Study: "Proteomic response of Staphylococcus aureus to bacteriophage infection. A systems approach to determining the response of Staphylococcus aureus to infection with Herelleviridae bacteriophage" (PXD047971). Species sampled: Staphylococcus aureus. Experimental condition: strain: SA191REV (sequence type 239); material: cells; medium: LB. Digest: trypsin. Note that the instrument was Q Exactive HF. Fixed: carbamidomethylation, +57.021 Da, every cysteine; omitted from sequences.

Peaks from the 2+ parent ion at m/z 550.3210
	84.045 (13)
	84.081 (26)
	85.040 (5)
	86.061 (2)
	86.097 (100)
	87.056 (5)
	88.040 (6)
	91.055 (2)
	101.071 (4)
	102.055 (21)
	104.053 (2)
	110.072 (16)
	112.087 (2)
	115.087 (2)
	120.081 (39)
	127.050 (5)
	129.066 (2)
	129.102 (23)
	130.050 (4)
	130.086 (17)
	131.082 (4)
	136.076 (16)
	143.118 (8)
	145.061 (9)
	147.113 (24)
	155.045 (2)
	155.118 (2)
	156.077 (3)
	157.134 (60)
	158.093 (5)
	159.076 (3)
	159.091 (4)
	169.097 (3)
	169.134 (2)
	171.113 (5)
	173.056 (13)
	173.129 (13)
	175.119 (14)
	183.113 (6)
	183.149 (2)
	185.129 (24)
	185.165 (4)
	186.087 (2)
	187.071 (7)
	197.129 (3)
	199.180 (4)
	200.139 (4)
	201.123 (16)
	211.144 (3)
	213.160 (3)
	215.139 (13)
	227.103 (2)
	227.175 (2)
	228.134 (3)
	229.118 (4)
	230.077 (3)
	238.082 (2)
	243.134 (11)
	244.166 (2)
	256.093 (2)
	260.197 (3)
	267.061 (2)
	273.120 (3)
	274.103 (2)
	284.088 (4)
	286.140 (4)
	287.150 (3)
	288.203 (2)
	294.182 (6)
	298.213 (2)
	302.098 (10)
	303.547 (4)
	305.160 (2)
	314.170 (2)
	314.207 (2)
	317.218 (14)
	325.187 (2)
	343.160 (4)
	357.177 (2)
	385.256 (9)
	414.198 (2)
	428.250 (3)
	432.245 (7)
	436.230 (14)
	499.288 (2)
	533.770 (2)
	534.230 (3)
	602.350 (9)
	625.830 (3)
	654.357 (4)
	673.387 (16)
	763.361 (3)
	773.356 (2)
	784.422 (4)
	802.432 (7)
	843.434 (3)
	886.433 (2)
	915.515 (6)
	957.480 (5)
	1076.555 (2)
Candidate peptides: {"AILEAGLDGIK": "99%"}
Mods: none
Elemental formula: C49H86N12O16
Calculated monoisotopic mass: 1098.6285 Da
Matched intensity: 50%
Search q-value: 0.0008
Precursor neutral mass: 1098.627 Da
Termini: one end was not made by the enzyme
Residues the ladder does not order: A1-I2, G6-L7
Identified fragments: {"Imm-L/I": 86.097, "a2": 157.134, "Imm-K-17": 84.081, "y1": 147.113, "b2": 185.129, "y1-18": 129.102, "Imm-E": 102.055, "y1-17": 130.086, "y7": 673.387, "y3": 317.218, "Imm-E-18": 84.045, "y6": 602.350, "y8": 802.432, "y4": 432.245, "Imm-D": 88.040, "y9": 915.515, "y8-18": 784.422, "int(GLDG)": 343.160, "int(GLD)": 286.140, "y2": 260.197, "int(AGLD)": 357.177, "int(LEA)": 314.170, "b3": 298.213}